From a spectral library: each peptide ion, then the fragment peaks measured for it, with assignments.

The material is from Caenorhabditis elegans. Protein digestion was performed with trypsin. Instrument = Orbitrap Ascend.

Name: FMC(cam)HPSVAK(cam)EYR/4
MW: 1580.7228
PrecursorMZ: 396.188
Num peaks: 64
103.054 48
104.053 80 M immonium
110.071 231 H immonium
120.081 999 F immonium
129.102 86
130.086 33
136.076 119 Y immonium
143.479 63
147.113 50
149.074 57
157.097 48 int. PS-CO
159.113 50
167.081 29 int. PS-H2O
169.097 39
175.119 172 y(1)
185.092 66 int. PS
203.118 327
227.139 37
233.165 34
235.119 67 int. HP
249.160 121
251.121 168 a(2)
251.148 39
253.075 60
270.102 66 int. C(cam)H-CO
281.070 109
292.079 52 int. MC(cam)
298.096 212 int. C(cam)H
321.175 38
326.674 34 y(4)^2
336.181 110 y(8)^3
338.129 33
338.182 187 y(2)
362.192 68 y(5)^2
381.869 50 y(9)^3
385.256 119
411.727 36 y(6)^2
429.136 63 int. MC(cam)H
429.537 43
435.211 188 y(10)^3
455.242 103 y(7)^2
467.225 179 y(3)
478.892 201 y(11)^3
481.258 47
496.304 34
497.291 41
503.769 428 y(8)^2
513.314 93
514.317 171
536.282 44
548.211 31
549.263 45 int. AK(cam)EY
563.294 97 y(9)-H2O^2
572.298 95 y(9)^2
607.322 42
652.344 120 y(4)
652.814 32
653.339 31
676.379 40
677.381 219
723.378 237 y(5)
822.447 89 y(6)
909.477 162 y(7)
1006.530 168 y(8)
Est. probability: 90%

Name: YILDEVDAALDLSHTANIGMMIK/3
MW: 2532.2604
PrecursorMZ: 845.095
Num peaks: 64
120.081 43
125.452 27
125.508 31
125.563 24
129.102 24 y(1)-H2O
130.086 34 y(1)-NH3
136.076 432 Y immonium
143.480 63
147.113 42 y(1)
183.113 30 int. LS-H2O
199.180 23
201.123 36 int. LS
229.118 75 int. LD
245.077 40 int. DE
249.160 999 a(2)
258.109 26 int. DAA
260.196 46 y(2)
277.154 348 b(2)
344.144 42 int. DEV
358.160 75 int. LDE
390.238 36 b(3)
391.237 49 y(3)
457.228 32 int. LDEV
486.218 25
505.264 48 b(4)
527.280 29
572.254 23
579.300 60 y(5)
601.247 36
634.309 35 b(5)
658.346 22 y(12)^2
714.330 38
715.861 29 y(13)^2
716.361 33 y(13)^2 13C
772.400 38 y(14)^2
772.903 55 y(14)^2 13C
806.431 53 y(7)
807.921 62 y(15)^2
827.412 29
843.438 66 y(16)^2
877.465 49 y(8)
887.406 32
900.952 224 y(17)^2
943.441 29
950.487 187 y(18)^2
978.513 87 y(9)
1000.489 24
1006.003 23 y(19)-H2O^2
1006.499 44 b(19)^2
1015.009 129 y(19)^2
1072.521 307 y(20)^2
1115.570 80 y(10)
1120.060 30 y(21)-H2O^2
1120.556 47 y(21)-NH3^2
1129.063 682 y(21)^2
1185.603 29 y(22)^2
1202.602 97 y(11)
1279.622 23
1315.683 47 y(12)
1430.714 93 y(13)
1543.802 67 y(14)
1565.758 23
1614.839 44 y(15)
1801.914 29
Est. probability: 99%